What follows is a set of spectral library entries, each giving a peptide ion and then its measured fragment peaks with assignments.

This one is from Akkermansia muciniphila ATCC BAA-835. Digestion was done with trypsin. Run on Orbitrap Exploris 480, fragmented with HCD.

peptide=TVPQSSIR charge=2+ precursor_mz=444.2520
101.071 5 immonium Q
110.071 7
115.086 6
129.102 38
130.086 9
147.113 38
157.133 14
173.128 63 a2
175.119 15 y1
185.128 42
198.124 5 PQ-CO internal
201.123 13 b2
204.134 6
226.119 12 PQ internal
242.186 11
244.129 15
260.197 81
298.213 10
331.234 11
335.679 12 y6-NH3++
344.192 86 y6++
371.156 8
373.281 4
389.168 8
435.248 4 parent-H2O++
461.270 4
462.267 37 y4
474.269 5
507.615 6
512.949 5
513.277 5
538.796 5
545.297 5
548.302 10
573.300 8 y5-NH3
590.325 32 y5
660.330 5
661.332 11
687.378 100 y6
789.427 6
Match confidence: secure

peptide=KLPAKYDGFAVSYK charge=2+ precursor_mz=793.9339
129.102 39 y1-H2O
147.113 5 y1
169.097 4 PA internal
185.165 3
197.164 3
213.160 7
224.176 3 b2-H2O
242.186 5 b2
297.192 8 PAK internal
310.176 6 y2
397.208 11 y3
460.256 3 PAKY internal
496.277 3 y4
567.313 3 y5
575.283 4 PAKYD internal
589.298 11 y10++
624.816 5 y11++
638.325 4
656.346 3
664.337 4 y12-H2O++
673.342 100 y12++
687.857 3
729.884 13 y13++
737.339 7
769.431 3
771.404 10 y7
784.931 4 parent-H2O++
850.410 3
886.430 10 y8
949.478 6
989.518 5
1036.511 3
1049.493 23 y9
1117.576 3
1174.595 6
1177.587 8 y10
1190.656 4 b11
1248.624 6 y11
1275.643 8
1345.678 30 y12
Match confidence: secure

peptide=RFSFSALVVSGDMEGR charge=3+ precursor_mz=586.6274
120.081 6 immonium F
129.102 46
143.118 8
171.149 6
175.119 9 y1
232.140 10 y2
242.186 7
306.159 13
332.161 6
339.672 6 b6-H2O++
385.761 8
405.218 8 b7++
435.202 18
492.223 22 y4
492.790 9
535.334 17
550.229 54
607.249 11 y5
663.312 89
664.271 54 y6
668.353 9 a6
696.346 69 b6
699.441 6
751.304 100 y7
759.896 18
776.400 9
781.436 18 a7
798.513 7
809.430 93 b7
823.943 9
833.419 47
850.372 62 y8
880.504 21 a8
908.499 61 b8
949.442 13 y9
962.462 18
984.574 33
1097.656 11
1176.553 6
1289.646 7
Match confidence: secure

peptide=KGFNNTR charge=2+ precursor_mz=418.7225
101.108 3 a1
120.081 4 immonium F
129.102 22
141.103 1
158.093 1 y1-NH3
168.113 1 b2-H2O
169.097 3 b2-NH3
175.119 5 y1
186.124 2 b2
276.167 2 y2
315.182 1 b3-H2O
333.194 1 b3
373.185 2 y3-NH3
390.209 3 y3
401.203 1
401.697 3
409.717 3 parent-H2O++
410.209 22 parent-NH3++
430.210 1 b4-NH3
470.198 1
487.226 3 y4-NH3
504.252 12 y4
634.295 1 y5-NH3
651.320 20 y5
664.316 1
673.305 1
674.294 2
680.336 1
690.331 1 y6-H2O
691.315 5 y6-NH3
708.342 100 y6
718.326 4
Match confidence: secure

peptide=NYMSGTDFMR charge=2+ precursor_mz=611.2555
104.053 12 immonium M
104.936 3
120.081 2 immonium F
129.102 3
136.076 25 immonium Y
146.060 7
175.119 8 y1
191.082 5
199.181 6
219.081 2 MS internal
219.113 3
227.175 3
233.092 13
244.075 2
250.119 88 a2
261.088 3 b2-NH3
267.116 6
274.188 2
278.113 27 b2
306.158 2 y2
350.116 2
374.118 2
392.127 4 b3-NH3
409.154 17 b3
453.227 17 y3
559.225 3
568.255 5 y4
594.801 2
669.301 6 y5
726.324 27 y6
737.366 9
795.345 5 y7-H2O
802.888 18
813.356 100 y7
859.432 2
926.387 7 y8-H2O
927.377 3 y8-NH3
944.397 97 y8
1107.458 2 y9
1117.444 16
Match confidence: secure